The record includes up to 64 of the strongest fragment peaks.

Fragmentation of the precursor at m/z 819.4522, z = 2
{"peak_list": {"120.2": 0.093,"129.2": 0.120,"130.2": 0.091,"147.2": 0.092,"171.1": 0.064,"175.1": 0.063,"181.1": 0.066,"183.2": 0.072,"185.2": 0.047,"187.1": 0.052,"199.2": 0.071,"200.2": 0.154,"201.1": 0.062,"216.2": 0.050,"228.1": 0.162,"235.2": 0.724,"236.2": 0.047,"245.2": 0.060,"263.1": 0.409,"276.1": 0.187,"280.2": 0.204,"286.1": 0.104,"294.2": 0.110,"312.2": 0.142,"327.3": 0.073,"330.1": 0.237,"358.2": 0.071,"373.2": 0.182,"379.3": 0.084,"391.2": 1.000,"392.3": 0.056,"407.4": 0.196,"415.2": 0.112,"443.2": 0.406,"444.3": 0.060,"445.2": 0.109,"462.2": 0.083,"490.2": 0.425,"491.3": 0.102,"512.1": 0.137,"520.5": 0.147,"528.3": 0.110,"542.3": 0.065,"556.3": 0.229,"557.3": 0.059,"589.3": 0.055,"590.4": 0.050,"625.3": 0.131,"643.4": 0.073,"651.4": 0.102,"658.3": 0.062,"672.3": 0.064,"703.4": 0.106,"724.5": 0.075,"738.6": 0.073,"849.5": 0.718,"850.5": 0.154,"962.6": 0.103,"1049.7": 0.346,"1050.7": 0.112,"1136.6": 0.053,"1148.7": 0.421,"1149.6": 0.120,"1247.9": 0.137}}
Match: DFQVVSIPTMILFK (confident, 99%)
Mods: none
Formula: C78H124N16O20S
Error: -0.0 ppm
Matched intensity: 60%
Backbone bonds with an ion: 11 of 13
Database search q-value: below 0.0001
Species: Mycolicibacterium smegmatis
Observed mass: 1636.890 Da
Order not shown by the fragments: D1-F2, P8-T9
Interpreted peaks: 120.2 Imm-F | 129.2 y1-H2O | 147.2 y1 | 235.2 a2 | 245.2 b2-H2O | 263.1 b2 | 294.2 y2 | 373.2 b3-H2O | 391.2 b3 | 392.3 b3 13C | 407.4 y3 | 462.2 a4 | 490.2 b4 | 491.3 b4 13C | 520.5 y4 | 589.3 b5 | 651.4 y5 | 658.3 b6-H2O | 849.5 y7 | 850.5 y7 13C | 962.6 y8 | 1049.7 y9 | 1050.7 y9 13C | 1148.7 y10 | 1149.6 y10 13C | 1247.9 y11

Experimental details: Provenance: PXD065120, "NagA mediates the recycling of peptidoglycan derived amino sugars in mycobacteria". Material from Mycolicibacterium smegmatis was analysed. Sample details: material: whole cells; medium: Middlebrook 7H9; time: mid-exponential phase (OD600 0.8); genotype: wild type. Proteins were digested with trypsin. MS used: Orbitrap Fusion. Low-resolution MS/MS; allow 0.5 m/z on fragment masses.